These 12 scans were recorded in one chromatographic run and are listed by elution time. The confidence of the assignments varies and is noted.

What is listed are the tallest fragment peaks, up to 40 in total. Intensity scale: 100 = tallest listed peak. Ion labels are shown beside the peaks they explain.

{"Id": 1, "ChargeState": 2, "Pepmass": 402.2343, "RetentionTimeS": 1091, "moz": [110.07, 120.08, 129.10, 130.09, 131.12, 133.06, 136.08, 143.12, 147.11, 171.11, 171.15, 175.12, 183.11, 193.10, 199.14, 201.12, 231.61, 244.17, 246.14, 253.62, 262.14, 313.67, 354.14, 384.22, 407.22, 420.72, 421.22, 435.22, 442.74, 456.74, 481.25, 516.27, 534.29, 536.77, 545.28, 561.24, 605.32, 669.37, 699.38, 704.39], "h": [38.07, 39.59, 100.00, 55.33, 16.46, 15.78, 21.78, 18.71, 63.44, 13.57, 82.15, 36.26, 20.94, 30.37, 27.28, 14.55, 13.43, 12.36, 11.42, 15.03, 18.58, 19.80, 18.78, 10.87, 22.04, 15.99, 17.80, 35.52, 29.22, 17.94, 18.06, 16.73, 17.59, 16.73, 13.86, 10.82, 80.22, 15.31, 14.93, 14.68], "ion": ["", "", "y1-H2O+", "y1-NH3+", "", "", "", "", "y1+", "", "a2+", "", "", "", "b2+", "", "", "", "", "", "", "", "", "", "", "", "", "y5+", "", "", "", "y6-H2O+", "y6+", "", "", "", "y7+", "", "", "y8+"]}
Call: VVAVGSGSK
Posterior probability: 99%

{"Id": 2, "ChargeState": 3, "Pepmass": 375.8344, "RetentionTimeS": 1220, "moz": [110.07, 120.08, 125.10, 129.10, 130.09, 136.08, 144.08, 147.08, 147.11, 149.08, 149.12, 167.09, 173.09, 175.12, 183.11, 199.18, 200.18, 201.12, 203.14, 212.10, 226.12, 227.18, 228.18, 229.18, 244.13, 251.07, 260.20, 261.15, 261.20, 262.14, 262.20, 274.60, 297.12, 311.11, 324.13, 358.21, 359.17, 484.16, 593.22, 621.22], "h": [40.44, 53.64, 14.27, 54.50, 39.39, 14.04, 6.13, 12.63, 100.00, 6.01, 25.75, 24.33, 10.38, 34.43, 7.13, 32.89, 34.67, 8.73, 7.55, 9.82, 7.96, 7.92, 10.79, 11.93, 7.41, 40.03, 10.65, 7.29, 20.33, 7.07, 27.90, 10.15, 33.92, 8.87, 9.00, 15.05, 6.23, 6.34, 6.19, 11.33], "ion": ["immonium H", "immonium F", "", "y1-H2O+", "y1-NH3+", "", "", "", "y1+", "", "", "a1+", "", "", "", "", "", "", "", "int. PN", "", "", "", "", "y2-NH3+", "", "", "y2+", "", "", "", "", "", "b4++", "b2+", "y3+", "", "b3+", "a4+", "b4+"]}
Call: H[Carbamidomethyl]EC[Carbamidomethyl]HFPNK
Posterior probability: 50%
Competing matches: [Carbamidomethyl]-HEC[Carbamidomethyl]HFPNK (20%); HE[Carbamidomethyl]C[Carbamidomethyl]HFPNK (5%)
Same sequence; the site is what is uncertain.

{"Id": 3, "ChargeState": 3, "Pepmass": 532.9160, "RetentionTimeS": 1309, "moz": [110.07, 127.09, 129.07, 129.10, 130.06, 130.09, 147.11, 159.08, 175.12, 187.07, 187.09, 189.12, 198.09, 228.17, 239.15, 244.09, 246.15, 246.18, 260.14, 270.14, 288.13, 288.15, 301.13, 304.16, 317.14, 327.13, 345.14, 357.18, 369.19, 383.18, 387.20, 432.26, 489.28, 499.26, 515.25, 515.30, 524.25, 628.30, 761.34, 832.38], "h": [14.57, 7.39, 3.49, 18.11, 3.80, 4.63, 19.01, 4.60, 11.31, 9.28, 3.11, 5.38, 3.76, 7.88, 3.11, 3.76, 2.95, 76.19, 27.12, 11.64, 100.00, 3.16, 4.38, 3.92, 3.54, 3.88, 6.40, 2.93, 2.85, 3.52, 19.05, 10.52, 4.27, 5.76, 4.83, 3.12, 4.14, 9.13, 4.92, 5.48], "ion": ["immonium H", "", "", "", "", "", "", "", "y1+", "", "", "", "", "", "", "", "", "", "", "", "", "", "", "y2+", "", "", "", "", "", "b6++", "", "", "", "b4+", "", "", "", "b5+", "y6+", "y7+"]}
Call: RNIDEHANEDVER
Posterior probability: 90%

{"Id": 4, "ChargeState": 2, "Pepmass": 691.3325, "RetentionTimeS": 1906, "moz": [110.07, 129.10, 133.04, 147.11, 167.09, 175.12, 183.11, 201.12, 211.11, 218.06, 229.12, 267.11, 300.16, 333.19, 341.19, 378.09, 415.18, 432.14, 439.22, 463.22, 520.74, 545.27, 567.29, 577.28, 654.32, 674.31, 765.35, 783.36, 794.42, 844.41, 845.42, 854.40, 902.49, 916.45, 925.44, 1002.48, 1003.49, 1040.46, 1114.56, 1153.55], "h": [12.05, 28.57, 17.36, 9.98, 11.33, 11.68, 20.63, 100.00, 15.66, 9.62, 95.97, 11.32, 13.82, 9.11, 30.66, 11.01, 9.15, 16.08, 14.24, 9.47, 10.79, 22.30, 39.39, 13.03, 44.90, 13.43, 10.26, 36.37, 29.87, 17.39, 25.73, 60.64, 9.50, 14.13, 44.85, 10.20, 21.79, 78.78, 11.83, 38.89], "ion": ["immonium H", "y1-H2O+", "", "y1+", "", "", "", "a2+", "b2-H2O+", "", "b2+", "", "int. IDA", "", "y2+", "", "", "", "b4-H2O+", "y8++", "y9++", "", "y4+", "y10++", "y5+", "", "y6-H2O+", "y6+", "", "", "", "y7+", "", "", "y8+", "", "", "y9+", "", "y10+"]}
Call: EVIDAAESPEH[Carbamidomethyl]K
Posterior probability: 75%

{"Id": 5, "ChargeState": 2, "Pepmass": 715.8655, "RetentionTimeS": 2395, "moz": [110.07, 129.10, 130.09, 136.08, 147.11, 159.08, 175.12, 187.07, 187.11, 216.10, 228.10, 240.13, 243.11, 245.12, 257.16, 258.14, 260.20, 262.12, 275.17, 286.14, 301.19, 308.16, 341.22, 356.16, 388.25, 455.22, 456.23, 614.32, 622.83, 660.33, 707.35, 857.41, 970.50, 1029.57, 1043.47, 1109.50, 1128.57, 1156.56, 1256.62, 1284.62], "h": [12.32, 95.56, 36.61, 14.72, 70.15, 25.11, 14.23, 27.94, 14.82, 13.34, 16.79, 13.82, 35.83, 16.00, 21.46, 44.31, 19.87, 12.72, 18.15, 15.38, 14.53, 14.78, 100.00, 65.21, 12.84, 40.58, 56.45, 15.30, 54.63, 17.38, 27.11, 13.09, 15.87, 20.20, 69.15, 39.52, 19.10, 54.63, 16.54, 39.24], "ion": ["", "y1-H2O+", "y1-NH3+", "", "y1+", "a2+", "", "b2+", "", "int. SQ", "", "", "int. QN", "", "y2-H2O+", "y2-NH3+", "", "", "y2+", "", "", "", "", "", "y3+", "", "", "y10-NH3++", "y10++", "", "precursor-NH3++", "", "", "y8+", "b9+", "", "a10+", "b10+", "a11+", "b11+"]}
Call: ADSQNLREELQK
Posterior probability: 90%

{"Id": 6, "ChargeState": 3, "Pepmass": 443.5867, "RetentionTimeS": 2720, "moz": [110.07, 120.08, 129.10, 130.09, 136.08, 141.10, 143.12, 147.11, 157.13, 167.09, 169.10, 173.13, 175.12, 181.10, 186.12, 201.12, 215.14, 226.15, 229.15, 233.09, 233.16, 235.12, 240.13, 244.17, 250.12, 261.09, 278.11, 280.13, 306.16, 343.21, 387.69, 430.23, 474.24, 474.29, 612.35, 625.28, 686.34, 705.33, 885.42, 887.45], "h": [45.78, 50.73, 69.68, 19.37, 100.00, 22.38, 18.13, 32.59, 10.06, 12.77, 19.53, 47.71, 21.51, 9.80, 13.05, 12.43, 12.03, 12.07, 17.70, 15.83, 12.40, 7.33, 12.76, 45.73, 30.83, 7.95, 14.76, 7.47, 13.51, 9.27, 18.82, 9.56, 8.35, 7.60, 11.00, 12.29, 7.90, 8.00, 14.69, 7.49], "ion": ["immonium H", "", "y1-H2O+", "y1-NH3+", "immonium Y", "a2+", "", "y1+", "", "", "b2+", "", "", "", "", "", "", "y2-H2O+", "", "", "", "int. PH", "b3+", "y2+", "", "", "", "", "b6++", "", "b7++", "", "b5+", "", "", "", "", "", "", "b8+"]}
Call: PAAPHHYLVVPK
Posterior probability: 99%

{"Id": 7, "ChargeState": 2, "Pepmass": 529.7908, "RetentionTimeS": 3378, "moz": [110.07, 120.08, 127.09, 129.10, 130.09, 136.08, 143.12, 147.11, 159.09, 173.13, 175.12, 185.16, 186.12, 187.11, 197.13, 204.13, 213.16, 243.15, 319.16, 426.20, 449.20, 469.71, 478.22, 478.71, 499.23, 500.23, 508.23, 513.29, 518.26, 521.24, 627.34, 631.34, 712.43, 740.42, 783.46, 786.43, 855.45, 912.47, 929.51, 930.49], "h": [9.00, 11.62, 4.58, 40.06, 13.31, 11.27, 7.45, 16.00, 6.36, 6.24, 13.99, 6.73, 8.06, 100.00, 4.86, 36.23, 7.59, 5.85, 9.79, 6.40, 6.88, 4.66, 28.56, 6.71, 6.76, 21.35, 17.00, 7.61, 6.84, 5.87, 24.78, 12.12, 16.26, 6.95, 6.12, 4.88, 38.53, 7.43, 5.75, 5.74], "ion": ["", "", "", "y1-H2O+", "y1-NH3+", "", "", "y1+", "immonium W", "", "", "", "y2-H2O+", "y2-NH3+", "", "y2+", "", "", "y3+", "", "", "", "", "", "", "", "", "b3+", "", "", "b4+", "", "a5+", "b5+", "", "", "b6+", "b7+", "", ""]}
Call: [Carbamidomethyl]-RWINIDGK
Posterior probability: 70%

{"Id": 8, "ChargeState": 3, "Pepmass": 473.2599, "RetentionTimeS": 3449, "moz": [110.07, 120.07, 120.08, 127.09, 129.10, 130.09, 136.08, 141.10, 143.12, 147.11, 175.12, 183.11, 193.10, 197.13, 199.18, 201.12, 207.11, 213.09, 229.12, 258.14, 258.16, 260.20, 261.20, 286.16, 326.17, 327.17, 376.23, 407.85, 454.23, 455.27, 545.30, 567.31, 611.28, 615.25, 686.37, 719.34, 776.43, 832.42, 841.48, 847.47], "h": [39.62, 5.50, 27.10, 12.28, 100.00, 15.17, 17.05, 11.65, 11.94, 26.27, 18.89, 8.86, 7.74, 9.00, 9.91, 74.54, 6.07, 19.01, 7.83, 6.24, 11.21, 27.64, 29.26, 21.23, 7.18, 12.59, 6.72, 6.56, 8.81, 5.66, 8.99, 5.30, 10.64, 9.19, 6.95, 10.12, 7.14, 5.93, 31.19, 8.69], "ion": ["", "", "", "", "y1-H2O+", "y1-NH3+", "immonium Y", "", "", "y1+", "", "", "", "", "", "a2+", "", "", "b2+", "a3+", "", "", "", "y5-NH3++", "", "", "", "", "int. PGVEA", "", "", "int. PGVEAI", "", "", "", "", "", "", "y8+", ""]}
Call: DLGYKPGVEAIQK
Posterior probability: 75%

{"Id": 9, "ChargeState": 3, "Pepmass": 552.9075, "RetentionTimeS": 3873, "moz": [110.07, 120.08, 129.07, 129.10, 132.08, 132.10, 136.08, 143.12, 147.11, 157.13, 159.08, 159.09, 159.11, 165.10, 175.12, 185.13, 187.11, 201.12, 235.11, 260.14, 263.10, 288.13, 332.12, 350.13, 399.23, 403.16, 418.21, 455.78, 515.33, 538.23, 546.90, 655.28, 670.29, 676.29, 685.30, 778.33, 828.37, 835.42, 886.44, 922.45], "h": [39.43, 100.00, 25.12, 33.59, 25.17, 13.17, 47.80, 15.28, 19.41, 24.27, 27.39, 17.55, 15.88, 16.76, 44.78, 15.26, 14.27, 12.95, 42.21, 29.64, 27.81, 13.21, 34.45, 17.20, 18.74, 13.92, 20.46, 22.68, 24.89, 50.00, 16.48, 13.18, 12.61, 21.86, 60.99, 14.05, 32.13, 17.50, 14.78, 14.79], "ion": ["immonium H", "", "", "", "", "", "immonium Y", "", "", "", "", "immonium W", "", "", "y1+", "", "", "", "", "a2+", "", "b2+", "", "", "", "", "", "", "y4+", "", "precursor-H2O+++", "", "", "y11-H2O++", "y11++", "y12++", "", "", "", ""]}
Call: TWYEQHGSDLNLR and a calcium ion in place of two protons (+37.947 Da), position not fixed by the fragments
Posterior probability: 40%

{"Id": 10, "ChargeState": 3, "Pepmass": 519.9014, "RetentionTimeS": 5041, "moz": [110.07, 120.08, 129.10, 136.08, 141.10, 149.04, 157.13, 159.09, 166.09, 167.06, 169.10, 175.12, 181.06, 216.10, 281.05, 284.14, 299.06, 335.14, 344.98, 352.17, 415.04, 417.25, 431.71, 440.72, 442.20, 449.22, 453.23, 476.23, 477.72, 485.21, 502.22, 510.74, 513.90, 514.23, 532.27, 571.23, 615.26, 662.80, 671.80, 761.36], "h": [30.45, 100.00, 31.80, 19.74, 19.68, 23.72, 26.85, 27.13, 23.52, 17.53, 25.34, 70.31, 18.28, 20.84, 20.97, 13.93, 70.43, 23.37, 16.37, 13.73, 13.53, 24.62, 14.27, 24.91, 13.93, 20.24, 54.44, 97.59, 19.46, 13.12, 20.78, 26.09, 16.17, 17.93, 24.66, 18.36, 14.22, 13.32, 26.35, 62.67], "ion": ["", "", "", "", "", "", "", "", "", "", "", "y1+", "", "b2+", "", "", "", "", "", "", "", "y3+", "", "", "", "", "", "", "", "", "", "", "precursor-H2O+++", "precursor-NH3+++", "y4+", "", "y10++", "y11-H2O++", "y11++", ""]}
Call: SQLSC[Carbamidomethyl]VVVDDIER and a calcium ion in place of two protons (+37.947 Da), position not fixed by the fragments
Posterior probability: 90%

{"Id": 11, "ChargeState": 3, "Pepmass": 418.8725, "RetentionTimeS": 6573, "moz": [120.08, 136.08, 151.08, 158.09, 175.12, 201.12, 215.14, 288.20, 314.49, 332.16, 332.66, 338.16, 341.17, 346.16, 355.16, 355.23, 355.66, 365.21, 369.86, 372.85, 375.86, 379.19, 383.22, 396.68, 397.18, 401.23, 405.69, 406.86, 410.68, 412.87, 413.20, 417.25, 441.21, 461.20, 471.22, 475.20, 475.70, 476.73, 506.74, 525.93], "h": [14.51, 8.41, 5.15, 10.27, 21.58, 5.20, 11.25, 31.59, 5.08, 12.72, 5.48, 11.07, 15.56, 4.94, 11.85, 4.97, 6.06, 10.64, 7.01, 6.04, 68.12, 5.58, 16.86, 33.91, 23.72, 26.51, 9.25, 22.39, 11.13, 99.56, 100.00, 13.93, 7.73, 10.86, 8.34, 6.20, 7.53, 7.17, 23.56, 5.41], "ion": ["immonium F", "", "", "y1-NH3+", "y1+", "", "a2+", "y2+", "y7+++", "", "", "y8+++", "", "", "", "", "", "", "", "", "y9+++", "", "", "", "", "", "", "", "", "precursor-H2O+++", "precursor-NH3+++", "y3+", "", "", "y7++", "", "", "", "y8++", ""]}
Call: ELAPLFEELR plus a calcium ion in place of two protons (+37.947 Da), site not determined
Posterior probability: 90%

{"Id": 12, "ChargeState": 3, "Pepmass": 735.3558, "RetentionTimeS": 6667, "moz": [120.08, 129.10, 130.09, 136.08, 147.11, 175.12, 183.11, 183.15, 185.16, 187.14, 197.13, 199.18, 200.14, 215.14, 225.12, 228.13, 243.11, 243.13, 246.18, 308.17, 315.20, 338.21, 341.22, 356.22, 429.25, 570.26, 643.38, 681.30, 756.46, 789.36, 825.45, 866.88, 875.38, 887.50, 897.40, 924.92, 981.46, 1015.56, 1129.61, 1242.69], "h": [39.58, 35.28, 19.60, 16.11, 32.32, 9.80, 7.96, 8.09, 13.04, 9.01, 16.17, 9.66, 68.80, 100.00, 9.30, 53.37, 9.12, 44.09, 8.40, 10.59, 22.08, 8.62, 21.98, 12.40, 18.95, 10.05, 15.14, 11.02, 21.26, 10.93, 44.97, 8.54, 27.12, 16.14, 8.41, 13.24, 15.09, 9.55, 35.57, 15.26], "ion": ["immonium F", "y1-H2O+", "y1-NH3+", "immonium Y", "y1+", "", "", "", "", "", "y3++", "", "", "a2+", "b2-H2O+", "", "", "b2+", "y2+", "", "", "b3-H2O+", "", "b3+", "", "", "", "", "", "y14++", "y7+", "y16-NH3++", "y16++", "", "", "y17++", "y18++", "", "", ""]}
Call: EILVGDVGQTVDDPYATFVK plus a potassium ion in place of a proton (+37.956 Da), site not determined
Posterior probability: 40%

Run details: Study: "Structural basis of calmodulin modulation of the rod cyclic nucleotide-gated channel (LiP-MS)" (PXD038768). The material is from Bos taurus. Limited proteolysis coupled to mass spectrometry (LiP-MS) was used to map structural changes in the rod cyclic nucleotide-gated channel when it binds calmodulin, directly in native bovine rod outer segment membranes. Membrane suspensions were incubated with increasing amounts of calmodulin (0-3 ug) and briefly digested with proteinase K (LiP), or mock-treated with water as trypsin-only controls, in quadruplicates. Conditions of this sample: material: rod outer segment membranes. Cleaved with trypsin. Fragmentation by HCD; spectra measured on Orbitrap Exploris 480.